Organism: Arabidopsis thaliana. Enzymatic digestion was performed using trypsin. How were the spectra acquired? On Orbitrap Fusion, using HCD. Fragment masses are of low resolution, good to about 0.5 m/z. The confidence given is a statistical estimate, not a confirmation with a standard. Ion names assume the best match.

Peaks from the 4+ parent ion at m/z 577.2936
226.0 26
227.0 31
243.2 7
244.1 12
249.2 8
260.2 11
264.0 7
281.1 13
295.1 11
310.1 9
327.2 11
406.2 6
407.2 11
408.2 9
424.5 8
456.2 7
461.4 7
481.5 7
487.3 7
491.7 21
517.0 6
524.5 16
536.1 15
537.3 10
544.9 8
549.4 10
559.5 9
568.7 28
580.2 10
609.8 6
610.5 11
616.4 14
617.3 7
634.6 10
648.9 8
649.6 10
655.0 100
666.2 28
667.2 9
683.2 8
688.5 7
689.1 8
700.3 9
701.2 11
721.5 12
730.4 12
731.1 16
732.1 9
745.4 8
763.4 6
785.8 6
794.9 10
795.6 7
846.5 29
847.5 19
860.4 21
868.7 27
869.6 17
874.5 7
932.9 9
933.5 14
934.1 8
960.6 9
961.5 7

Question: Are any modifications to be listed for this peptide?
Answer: No reportable modification.

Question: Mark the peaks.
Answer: 227.0 is b2-NH3, 243.2 is y2-NH3, 244.1 is b2, 260.2 is y2, 327.2 is b3-H2O, 407.2 is y3, 544.9 is y9++, 616.4 is y5-H2O, 617.3 is y5-H2O iso1, 634.6 is y5, 655.0 is y16+++, 666.2 is y11++, 700.3 is b6-H2O, 730.4 is y12++, 731.1 is b12++, 794.9 is y13++, 846.5 is y7, 847.5 is y7 iso1, 868.7 is y14++, 933.5 is y15++, 960.6 is y8

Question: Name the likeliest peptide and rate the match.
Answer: ENTPEFEELEKNPDKVFLK (almost certain)

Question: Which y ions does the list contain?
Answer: y2, y3, y5, y7, y8, y9, y11, y12, y13, y14, y15 and y16.

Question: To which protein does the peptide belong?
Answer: Linoleate 9S-lipoxygenase 1 (LOX1, Q06327), residues 739 to 757 (shared; other genes: 2).

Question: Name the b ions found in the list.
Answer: b2 and b12.

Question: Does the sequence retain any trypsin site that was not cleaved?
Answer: It contains 2, located after K11 and K15.